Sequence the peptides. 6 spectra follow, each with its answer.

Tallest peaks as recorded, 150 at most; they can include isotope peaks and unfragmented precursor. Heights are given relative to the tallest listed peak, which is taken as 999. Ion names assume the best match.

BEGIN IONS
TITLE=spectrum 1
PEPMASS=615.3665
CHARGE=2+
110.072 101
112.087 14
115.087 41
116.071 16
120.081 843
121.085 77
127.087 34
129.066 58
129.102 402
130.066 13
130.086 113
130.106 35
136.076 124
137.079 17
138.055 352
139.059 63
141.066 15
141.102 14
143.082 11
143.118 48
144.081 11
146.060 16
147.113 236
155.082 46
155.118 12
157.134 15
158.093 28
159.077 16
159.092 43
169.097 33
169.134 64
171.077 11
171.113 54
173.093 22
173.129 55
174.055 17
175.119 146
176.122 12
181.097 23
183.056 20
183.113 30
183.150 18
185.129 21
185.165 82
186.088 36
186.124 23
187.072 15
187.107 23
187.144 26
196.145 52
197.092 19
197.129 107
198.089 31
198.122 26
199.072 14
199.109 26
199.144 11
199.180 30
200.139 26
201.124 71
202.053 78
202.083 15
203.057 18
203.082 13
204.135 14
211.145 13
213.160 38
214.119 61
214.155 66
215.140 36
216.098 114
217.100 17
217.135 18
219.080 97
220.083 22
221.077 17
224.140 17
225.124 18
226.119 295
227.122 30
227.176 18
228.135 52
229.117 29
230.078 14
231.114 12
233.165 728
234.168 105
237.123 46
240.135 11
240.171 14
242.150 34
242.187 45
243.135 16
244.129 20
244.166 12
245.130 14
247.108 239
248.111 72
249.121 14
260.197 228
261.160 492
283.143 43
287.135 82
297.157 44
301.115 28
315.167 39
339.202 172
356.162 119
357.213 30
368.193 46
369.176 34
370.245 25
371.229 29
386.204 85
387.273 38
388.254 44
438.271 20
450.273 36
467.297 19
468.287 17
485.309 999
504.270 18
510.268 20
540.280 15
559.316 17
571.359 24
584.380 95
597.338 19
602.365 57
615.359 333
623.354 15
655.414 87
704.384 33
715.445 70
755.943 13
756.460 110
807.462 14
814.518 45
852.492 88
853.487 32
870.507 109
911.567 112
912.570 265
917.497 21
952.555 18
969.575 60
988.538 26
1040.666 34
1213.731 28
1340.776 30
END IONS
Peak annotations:
- y1 +K, 147.11
- y2 +L, 260.20
- y3 +Q, 388.25
- y4 +P, 485.31
- y5 +V, 584.38
- y6 +A, 655.41
- y7 +T, 756.46
- y8 +N, 870.51
- y9 +V, 969.58
- b2 +FL, 261.16
- y1-H2O, 129.10
- y1-NH3, 130.09
- y2-H2O, 242.19
- y3-H2O, 370.25
- y3-NH3, 371.23
- y4-H2O, 467.30
- y4-NH3, 468.29
- y8-H2O, 852.49
- y9-NH3, 952.56
- a2, 233.17
- int(AV-CO), 143.12
- int(TA-H2O), 155.08
- int(VP-CO), 169.13
- int(AV), 171.11
- int(TA), 173.09
- int(LV-CO), 185.17
- int(VN-CO), 186.12
- int(VP), 197.13
- int(NT-H2O), 198.09
- int(PQ-CO), 198.12
- int(LV), 213.16
- int(VN), 214.12
- int(QL-CO), 214.16
- int(NT), 216.10
- int(PQ), 226.12
- int(QL), 242.15
- int(NTA), 287.14
- int(VNT-H2O), 297.16
- int(VNT), 315.17
- int(PQL), 339.20
- int(VNTA), 386.20
- int(VPQL), 438.27
- imm(F), 120.08
- imm(F) isotope, 121.09
- y1-H2O isotope, 130.11
- int(NT) isotope, 217.10
- int(PQ) isotope, 227.12
- a2 isotope, 234.17
Top candidate: FLVNTAVPQLK
P(correct): 99%
Mods: none
Elemental formula: C58H96N14O15

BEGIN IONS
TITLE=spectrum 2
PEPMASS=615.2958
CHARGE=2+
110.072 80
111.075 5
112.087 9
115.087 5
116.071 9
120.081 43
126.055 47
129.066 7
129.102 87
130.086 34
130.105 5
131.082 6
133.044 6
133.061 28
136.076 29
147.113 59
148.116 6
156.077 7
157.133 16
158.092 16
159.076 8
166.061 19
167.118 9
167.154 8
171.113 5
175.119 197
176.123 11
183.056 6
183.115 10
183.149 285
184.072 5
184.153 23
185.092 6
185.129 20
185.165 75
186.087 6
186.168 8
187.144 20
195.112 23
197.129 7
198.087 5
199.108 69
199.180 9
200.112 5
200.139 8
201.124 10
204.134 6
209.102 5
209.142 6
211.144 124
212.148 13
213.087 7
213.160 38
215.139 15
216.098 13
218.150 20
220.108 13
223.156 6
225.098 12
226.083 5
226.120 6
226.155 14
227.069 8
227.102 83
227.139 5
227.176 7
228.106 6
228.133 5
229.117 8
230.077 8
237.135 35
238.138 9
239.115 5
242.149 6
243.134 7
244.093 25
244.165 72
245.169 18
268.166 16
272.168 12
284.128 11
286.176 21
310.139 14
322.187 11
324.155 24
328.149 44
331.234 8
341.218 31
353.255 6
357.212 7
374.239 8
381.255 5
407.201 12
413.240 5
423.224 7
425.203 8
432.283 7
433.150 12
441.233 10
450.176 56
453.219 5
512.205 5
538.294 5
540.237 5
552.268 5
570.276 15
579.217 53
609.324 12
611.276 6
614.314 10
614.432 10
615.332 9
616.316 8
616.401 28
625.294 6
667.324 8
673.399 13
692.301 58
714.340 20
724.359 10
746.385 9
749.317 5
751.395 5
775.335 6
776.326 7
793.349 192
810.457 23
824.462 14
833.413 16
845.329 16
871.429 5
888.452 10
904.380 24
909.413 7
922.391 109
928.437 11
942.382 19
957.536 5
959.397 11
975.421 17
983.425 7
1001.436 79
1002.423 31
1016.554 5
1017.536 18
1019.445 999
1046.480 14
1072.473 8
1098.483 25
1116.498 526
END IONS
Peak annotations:
- y1 +R, 175.12
- y3 +C[+57.0215]D, 450.18
- y4 +E, 579.22
- y5 +L, 692.30
- y6 +T, 793.35
- y7 +E, 922.39
- y8 +P, 1019.45
- y9 +P, 1116.50
- b2 +LP, 211.14
- y1-NH3, 158.09
- y3-NH3, 433.15
- y6-H2O, 775.34
- y6-NH3, 776.33
- y7-H2O, 904.38
- y8-H2O, 1001.44
- y8-NH3, 1002.42
- y9-H2O, 1098.48
- a2, 183.15
- int(PP-CO), 167.12
- int(TL-CO), 187.14
- int(PP), 195.11
- int(TL-H2O), 197.13
- int(PE-CO), 199.11
- int(TL), 215.14
- int(PE), 227.10
- int(LE), 243.13
- int(PET-H2O), 310.14
- int(PPE), 324.16
- int(PET), 328.15
- int(PPET), 425.20
- int(PETL), 441.23
- int(PETLE), 570.28
- int(PPETLE), 667.32
- imm(R-NH3), 112.09
- imm(C(cam)), 133.04
- y1 isotope, 176.12
- a2 isotope, 184.15
- int(PE-CO) isotope, 200.11
- b2 isotope, 212.15
- int(PE) isotope, 228.11
Top candidate: LPPETLEC[+57.0215]DR
P(correct): 99%
Mods: carbamidomethylation on C8
Elemental formula: C51H84N14O19S

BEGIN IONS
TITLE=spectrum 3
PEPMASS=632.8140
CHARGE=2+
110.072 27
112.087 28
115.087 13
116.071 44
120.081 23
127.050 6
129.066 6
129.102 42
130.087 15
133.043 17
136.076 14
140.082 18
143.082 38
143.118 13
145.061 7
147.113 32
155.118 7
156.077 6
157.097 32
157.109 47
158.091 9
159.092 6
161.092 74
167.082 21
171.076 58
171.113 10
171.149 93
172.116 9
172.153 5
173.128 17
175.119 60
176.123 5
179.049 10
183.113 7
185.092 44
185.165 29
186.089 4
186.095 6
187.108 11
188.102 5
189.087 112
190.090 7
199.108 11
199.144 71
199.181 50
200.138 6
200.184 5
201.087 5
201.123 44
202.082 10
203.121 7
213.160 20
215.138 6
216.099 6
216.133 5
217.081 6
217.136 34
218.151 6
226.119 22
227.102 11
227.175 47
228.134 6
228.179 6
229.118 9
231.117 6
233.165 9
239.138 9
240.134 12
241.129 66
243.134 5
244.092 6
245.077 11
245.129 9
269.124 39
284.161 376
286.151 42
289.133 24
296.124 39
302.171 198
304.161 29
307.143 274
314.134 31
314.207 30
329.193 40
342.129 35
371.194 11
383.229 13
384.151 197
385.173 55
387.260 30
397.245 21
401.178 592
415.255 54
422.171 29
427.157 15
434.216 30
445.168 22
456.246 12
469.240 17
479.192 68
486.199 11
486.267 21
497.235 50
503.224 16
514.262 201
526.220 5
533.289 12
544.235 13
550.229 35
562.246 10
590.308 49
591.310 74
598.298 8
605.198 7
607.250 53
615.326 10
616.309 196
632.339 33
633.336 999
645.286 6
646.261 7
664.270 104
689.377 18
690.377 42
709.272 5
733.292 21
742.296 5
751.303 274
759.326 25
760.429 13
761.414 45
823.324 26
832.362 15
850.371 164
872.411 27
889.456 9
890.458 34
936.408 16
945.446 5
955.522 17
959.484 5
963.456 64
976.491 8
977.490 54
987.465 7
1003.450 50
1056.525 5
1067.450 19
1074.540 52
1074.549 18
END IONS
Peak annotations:
- y1 +K, 147.11
- y2 +C[+57.0215], 307.14
- y3 +D, 422.17
- y4 +G, 479.19
- y5 +A, 550.23
- y6 +G, 607.25
- y7 +G, 664.27
- y8 +S, 751.30
- y9 +V, 850.37
- y10 +L, 963.46
- b2 +TS, 189.09
- b3 +L, 302.17
- b4 +L, 415.26
- y1-H2O, 129.10
- y1-NH3, 130.09
- y2-H2O, 289.13
- y7-H2O, 646.26
- y8-H2O, 733.29
- y9-H2O, 832.36
- y10-H2O, 945.45
- b2-H2O, 171.08
- b3-H2O, 284.16
- b4-H2O, 397.25
- a2, 161.09
- a4, 387.26
- int(GGA), 186.09
- int(SGG), 202.08
- int(AGD), 244.09
- int(SLL), 314.21
- imm(C(cam)), 133.04
- b2 isotope, 190.09
Top candidate: TSLLVSGGAGDC[+57.0215]K
P(correct): 99%
Mods: carbamidomethylation on C12
Elemental formula: C51H89N15O20S

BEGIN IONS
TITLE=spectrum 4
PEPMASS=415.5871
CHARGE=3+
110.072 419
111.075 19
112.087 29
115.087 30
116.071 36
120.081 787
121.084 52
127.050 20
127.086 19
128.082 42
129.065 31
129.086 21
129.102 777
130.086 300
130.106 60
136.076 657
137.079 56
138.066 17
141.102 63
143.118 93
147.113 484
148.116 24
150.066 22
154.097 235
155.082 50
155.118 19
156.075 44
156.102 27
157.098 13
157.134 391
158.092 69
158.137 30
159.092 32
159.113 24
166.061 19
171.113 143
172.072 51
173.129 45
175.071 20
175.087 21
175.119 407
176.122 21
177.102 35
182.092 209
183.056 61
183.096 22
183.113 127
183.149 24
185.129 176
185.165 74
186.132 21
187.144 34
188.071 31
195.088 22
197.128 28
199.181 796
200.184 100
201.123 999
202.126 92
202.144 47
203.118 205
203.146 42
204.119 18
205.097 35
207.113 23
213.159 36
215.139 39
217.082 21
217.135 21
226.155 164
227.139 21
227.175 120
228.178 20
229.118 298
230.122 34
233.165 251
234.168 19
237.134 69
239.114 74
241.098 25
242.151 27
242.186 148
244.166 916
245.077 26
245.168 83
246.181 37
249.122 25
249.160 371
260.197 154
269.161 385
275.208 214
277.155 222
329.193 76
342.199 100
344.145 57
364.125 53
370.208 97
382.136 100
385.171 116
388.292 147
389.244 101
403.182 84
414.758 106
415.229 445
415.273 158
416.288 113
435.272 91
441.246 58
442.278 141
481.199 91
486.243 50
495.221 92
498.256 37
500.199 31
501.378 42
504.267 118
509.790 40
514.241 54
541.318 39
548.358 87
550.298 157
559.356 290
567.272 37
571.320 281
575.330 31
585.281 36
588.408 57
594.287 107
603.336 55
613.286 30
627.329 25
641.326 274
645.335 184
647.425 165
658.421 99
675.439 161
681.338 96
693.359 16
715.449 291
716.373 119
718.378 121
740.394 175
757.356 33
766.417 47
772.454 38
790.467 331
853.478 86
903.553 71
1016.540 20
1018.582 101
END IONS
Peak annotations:
- y1 +K, 147.11
- y2 +K, 275.21
- y3 +I, 388.29
- y4 +I, 501.38
- y5 +S, 588.41
- y6 +S, 675.44
- y7 +D, 790.47
- y8 +L, 903.55
- y9 +D, 1018.58
- y9 2+, 509.79
- b2 +II, 227.18
- b3 +D, 342.20
- y1-H2O, 129.10
- y1-NH3, 130.09
- y7-H2O, 772.45
- a2, 199.18
- y1-H2O isotope, 130.11
- y1 isotope, 148.12
- a2 isotope, 200.18
- b2 isotope, 228.18
Top candidate: IIDLDSSIIKK
P(correct): 99%
Mods: none
Elemental formula: C56H101N13O18

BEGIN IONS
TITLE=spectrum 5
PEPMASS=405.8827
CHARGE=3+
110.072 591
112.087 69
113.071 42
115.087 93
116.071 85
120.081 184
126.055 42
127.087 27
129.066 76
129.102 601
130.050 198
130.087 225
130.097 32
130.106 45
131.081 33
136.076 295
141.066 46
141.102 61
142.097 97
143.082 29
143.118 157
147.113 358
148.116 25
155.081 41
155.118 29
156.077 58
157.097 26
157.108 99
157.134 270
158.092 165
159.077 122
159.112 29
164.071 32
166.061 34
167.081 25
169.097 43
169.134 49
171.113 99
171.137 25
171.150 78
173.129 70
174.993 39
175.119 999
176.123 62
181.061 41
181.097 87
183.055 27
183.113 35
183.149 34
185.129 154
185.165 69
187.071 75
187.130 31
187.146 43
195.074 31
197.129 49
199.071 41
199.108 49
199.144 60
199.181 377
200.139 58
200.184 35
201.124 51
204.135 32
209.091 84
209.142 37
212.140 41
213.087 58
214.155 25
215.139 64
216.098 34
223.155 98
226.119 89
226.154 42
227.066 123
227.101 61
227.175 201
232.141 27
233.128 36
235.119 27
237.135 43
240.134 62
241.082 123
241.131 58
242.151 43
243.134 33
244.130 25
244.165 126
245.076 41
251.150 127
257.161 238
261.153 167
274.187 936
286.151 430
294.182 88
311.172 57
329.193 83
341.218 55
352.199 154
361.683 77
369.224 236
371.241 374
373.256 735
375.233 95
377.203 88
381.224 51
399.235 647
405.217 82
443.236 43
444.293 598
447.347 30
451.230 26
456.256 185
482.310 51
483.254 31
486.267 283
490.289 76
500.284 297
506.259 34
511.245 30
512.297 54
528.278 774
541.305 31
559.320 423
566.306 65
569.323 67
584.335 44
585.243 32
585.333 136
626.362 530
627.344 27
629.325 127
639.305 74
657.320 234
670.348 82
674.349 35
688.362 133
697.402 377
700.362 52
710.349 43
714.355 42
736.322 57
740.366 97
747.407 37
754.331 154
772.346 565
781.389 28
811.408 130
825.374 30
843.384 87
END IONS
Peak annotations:
- y1 +R, 175.12
- y2 +V, 274.19
- y3 +V, 373.26
- y3 2+, 187.13
- y4 +A, 444.29
- y5 +D, 559.32
- y6 +E, 688.36
- b2 +RE, 286.15
- b3 +L, 399.24
- b4 +E, 528.28
- b5 +E, 657.32
- b6 +D, 772.35
- b7 +A, 843.38
- y1-H2O, 157.11
- y1-NH3, 158.09
- y2-NH3, 257.16
- y5-H2O, 541.31
- y6-H2O, 670.35
- b3-H2O, 381.22
- b5-H2O, 639.31
- b6-H2O, 754.33
- b7-H2O, 825.37
- a3, 371.24
- a4, 500.28
- a5, 629.33
- int(AV-CO), 143.12
- int(DA-CO), 159.08
- int(AV), 171.11
- int(VV-CO), 171.15
- int(DA), 187.07
- int(VV), 199.14
- int(EL-CO), 215.14
- int(ED-H2O), 227.07
- int(EL), 243.13
- int(ED), 245.08
- imm(R-NH3), 112.09
- y1 isotope, 176.12
Top candidate: RELEEDAVVR
P(correct): 99%
Mods: none
Elemental formula: C50H86N16O19

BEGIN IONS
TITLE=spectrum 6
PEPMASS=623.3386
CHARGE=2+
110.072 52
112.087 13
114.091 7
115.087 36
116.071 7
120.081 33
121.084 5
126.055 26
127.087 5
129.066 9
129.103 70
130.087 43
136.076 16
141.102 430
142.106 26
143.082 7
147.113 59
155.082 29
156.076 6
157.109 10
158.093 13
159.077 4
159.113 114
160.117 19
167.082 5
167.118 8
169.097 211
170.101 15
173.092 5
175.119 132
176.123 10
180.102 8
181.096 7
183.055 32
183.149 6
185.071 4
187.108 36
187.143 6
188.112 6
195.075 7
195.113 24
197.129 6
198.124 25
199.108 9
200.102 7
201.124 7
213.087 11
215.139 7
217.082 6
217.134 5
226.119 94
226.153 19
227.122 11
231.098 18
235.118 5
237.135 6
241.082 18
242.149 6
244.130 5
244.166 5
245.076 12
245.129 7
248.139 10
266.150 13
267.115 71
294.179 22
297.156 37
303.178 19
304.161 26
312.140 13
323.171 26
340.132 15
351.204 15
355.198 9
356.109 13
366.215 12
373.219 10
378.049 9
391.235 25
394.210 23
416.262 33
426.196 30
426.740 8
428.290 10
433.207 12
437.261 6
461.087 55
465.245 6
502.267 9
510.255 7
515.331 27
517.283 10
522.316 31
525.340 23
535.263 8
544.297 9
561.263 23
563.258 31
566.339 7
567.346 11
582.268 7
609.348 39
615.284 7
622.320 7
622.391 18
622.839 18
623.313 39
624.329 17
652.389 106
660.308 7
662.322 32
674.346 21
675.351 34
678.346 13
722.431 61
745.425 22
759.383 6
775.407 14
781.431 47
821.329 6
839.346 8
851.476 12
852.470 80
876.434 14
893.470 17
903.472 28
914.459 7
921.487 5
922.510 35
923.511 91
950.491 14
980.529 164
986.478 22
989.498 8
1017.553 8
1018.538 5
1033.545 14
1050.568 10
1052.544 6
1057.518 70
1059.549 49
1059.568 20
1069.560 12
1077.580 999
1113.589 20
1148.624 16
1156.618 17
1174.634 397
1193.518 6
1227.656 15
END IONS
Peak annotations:
- y1 +R, 175.12
- y2 +Q, 303.18
- y3 +L, 416.26
- y4 +V, 515.33
- y5 +H, 652.39
- y6 +E, 781.43
- y7 +A, 852.47
- y7 2+, 426.74
- y8 +A, 923.51
- y9 +G, 980.53
- y10 +P, 1077.58
- y11 +P, 1174.63
- b2 +AP, 169.10
- b3 +P, 266.15
- b4 +G, 323.17
- b5 +A, 394.21
- b6 +A, 465.25
- y1-H2O, 157.11
- y1-NH3, 158.09
- y10-H2O, 1059.57
- y11-H2O, 1156.62
- b3-H2O, 248.14
- a2, 141.10
- a5, 366.22
- int(AA-CO), 115.09
- int(PG-CO), 127.09
- int(GA), 129.07
- int(AA), 143.08
- int(PG), 155.08
- int(PP-CO), 167.12
- int(PP), 195.11
- int(GAA), 200.10
- int(PGA), 226.12
- int(HV), 237.14
- int(LQ), 242.15
- int(PGAA), 297.16
- int(PGAAE), 426.20
- int(PGAAEH), 563.26
- imm(H), 110.07
- imm(R-NH3), 112.09
- a2 isotope, 142.11
- b2 isotope, 170.10
- y1 isotope, 176.12
- int(PGA) isotope, 227.12
Top candidate: APPGAAEHVLQR
P(correct): 99%
Mods: none
Elemental formula: C54H88N18O16

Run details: The study covers Spodoptera frugiperda and Trichoplusia ni. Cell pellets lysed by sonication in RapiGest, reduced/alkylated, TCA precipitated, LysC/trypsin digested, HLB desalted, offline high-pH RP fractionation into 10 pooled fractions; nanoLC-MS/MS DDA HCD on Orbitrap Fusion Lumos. The proteins underwent trypsin digestion. Note that fragments of known charge are reported as if singly charged.